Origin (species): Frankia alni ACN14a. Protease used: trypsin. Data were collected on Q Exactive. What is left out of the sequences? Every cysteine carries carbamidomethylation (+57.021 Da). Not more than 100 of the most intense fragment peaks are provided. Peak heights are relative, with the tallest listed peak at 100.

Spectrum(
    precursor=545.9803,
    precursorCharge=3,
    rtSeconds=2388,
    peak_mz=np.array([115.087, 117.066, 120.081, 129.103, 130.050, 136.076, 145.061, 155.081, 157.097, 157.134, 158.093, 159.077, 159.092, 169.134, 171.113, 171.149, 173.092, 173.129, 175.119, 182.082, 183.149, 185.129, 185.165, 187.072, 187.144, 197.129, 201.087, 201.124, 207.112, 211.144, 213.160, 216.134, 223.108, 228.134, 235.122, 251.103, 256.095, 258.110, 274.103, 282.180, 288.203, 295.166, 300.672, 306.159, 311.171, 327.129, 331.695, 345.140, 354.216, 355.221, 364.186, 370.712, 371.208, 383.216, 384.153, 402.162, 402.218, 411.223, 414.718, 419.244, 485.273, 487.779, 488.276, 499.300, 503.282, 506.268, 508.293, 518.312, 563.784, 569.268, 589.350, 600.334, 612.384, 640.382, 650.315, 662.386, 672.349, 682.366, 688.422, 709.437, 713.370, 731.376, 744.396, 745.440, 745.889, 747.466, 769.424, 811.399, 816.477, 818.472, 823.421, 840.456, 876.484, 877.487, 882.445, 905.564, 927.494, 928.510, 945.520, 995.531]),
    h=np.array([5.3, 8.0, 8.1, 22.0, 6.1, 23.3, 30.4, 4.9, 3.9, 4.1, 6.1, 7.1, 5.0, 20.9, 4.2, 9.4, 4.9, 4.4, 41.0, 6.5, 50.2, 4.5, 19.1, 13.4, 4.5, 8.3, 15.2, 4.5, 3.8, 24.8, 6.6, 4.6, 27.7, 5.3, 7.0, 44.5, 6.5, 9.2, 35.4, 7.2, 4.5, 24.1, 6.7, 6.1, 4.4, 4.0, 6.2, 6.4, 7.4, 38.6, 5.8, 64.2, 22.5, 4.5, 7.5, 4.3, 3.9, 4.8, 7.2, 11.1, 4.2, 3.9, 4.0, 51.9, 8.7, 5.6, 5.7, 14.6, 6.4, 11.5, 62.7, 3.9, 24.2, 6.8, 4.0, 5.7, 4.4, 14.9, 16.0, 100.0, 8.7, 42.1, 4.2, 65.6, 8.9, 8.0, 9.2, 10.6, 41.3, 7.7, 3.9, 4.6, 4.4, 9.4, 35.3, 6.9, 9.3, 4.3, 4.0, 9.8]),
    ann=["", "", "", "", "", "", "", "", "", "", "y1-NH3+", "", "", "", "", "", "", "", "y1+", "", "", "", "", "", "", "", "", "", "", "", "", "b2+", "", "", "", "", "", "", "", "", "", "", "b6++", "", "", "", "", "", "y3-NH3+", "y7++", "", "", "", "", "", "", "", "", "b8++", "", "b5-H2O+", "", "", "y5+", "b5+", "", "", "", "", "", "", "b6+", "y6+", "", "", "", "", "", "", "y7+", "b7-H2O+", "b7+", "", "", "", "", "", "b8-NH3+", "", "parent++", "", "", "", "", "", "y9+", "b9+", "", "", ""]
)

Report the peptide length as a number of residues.
16 amino acid residues.

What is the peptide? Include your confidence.
SKVTSPMPVPLGAPVR (99%)
Probable second peptide in the scan: SGEAGVAVLMR (2+, m/z 545.29): b2+ at 145.061, b3+ at 274.103, y2+ at 306.159, b4+ at 345.140, b5+ at 402.162, y3+ at 419.244, y4+ at 518.312, y5+ at 589.350, y6+ at 688.422, y7+ at 745.440, y8+ at 816.477, y9+ at 945.520